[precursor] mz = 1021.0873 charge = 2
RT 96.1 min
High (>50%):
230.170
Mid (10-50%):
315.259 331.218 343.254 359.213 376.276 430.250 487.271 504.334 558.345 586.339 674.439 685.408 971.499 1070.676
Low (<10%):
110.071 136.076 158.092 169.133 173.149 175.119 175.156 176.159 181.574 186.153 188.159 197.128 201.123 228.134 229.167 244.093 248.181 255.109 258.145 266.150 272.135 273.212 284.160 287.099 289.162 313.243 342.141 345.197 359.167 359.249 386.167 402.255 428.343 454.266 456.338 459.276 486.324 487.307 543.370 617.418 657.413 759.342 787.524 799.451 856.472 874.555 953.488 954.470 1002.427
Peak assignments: 376.28 is y1; 504.33 is y2; 617.42 is y3; 674.44 is y4; 787.52 is y5; 874.56 is y6; 1070.68 is y8; 359.21 is b1; 430.25 is b2; 487.27 is b3; 586.34 is b4; 685.41 is b5; 799.45 is b6; 856.47 is b7; 971.50 is b8; 359.25 is y1-NH3; 486.32 is y2-H2O; 487.31 is y2-NH3; 657.41 is y4-NH3; 953.49 is b8-H2O; 954.47 is b8-NH3; 331.22 is a1; 402.26 is a2; 459.28 is a3; 558.35 is a4; 169.13 is internal-PV-CO; 197.13 is internal-PV; 201.12 is internal-SL; 228.13 is internal-AGV; 258.15 is internal-SLG; 266.15 is internal-PVS-H2O; 284.16 is internal-PVS; 287.10 is internal-NGD; 386.17 is internal-VNGD; 454.27 is internal-PVSLG; 230.17 is tag ion
Peptide: (tmt)-EAGVVNGDPVSLGIQK(tmt), confident, 99%
Calculated mass: 2040.1621 Da
Bonds covered: 14 of 15
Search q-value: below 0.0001

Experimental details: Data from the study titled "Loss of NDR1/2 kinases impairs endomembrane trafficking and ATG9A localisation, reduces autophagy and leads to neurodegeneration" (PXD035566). The origin of the sample is Mus musculus. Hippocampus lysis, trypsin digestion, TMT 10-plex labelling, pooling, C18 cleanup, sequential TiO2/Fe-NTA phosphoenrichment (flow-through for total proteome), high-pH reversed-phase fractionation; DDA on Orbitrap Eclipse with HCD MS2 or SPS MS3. Experimental condition: strain: C57BL/6J background; material: hippocampus; time: postnatal day 20; extract: total proteome (phospho-enrichment flow-through), high-pH reversed-phase fraction; tmt mix: 5 control and 5 Ndr1/2 double knockout hippocampi; fraction: high-pH fraction 4. The protease used was trypsin. Which instrument and fragmentation? Orbitrap Eclipse and HCD.